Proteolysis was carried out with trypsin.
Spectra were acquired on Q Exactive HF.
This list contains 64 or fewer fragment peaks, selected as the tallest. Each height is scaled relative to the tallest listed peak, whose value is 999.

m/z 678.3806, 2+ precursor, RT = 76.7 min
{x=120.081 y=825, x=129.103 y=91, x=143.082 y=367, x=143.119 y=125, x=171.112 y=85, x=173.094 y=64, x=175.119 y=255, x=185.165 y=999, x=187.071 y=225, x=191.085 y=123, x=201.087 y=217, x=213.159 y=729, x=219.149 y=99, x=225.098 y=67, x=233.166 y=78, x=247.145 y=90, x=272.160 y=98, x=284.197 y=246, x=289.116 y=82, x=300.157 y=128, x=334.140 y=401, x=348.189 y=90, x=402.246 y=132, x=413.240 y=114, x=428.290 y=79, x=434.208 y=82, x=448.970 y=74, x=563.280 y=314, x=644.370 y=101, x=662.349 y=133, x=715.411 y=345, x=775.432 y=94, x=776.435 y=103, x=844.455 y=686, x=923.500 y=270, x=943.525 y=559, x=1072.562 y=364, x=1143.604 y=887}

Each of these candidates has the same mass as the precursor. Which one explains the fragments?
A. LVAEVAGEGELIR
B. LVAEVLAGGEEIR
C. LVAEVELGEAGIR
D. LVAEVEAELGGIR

The answer is D, LVAEVEAELGGIR. The b and y ion matches total 8 for A, 8 for B, 9 for C and 11 for D.

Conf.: very high, 99%
Assigned peaks: 143.119 is internal VA-CO, 171.112 is internal VA, 173.094 is internal AE-CO, 175.119 is y1, 185.165 is a2, 201.087 is internal AE, 213.159 is b2, 284.197 is b3, 300.157 is internal VAE, 402.246 is y4, 413.240 is b4, 644.370 is y6, 715.411 is y7, 844.455 is y8, 943.525 is y9, 1072.562 is y10, 1143.604 is y11
Probable second peptide in the scan: GEFVFLVGASGSGK, 2+, precursor 677.85. Ions: 187.071 is b2, 334.140 is b3, 348.189 is y4, 563.280 is y7, 662.349 is y8, 775.432 is y9